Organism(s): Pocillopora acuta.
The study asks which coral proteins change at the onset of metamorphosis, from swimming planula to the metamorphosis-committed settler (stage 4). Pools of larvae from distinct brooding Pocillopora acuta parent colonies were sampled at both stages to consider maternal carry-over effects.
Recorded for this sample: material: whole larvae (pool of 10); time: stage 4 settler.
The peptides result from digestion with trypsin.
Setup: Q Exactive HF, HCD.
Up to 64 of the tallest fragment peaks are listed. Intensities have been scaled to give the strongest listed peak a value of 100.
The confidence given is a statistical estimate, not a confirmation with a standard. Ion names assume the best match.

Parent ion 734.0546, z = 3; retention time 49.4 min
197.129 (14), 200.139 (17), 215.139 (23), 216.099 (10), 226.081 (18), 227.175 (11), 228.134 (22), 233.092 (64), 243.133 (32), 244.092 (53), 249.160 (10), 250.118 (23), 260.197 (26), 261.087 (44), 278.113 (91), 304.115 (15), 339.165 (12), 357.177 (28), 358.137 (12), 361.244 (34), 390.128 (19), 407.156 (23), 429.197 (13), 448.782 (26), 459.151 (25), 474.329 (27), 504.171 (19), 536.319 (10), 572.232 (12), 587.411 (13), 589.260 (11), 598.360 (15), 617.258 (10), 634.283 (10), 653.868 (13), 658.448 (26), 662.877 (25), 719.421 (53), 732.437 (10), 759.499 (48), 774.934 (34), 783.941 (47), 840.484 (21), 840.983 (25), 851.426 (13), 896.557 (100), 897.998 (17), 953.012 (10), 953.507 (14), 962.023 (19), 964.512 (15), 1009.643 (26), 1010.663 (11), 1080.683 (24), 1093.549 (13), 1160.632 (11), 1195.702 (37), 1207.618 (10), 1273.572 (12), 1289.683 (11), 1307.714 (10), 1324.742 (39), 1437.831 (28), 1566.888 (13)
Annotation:
  197.13 int(LT-H2O)
  200.14 int(NL-CO)
  215.14 int(LT)
  216.10 int(NE-CO)
  226.08 int(NE-H2O)
  227.18 int(IL)
  228.13 int(NL)
  243.13 int(LE)
  244.09 int(NE)
  250.12 a2
  260.20 y2
  261.09 b2-NH3
  278.11 b2
  339.17 int(ENL-H2O)
  357.18 int(ENL)
  358.14 int(NEN)
  361.24 y3
  390.13 b3-NH3
  407.16 b3
  429.20 int(LEDA)
  448.78 y8++
  474.33 y4
  504.17 b4-NH3
  587.41 y5
  598.36 y11++
  617.26 b5-NH3
  634.28 b5
  653.87 y12-H2O++
  658.45 y6
  662.88 y12++
  719.42 y13++
  759.50 y7
  774.93 y14-H2O++
  783.94 y14++
  840.48 y15++
  840.98 y15++ M+1
  896.56 y8
  953.01 y17-H2O++
  953.51 y17-NH3++
  962.02 y17++
  1009.64 y9
  1080.68 y10
  1195.70 y11
  1307.71 y12-NH3
  1324.74 y12
  1437.83 y13
  1566.89 y14
Peptide matches: {"YNENLELEDAIHTAILTLK": 0.99}
Mods: none; Chemical formula: C98H158N24O33; Monoisotopic mass: 2199.1423 Da; Explained intensity: 82%; Backbone bonds with an ion: 16 of 18; Measured neutral mass: 2199.142 Da; Residues whose order the peaks leave open: Y1-N2, L18-K19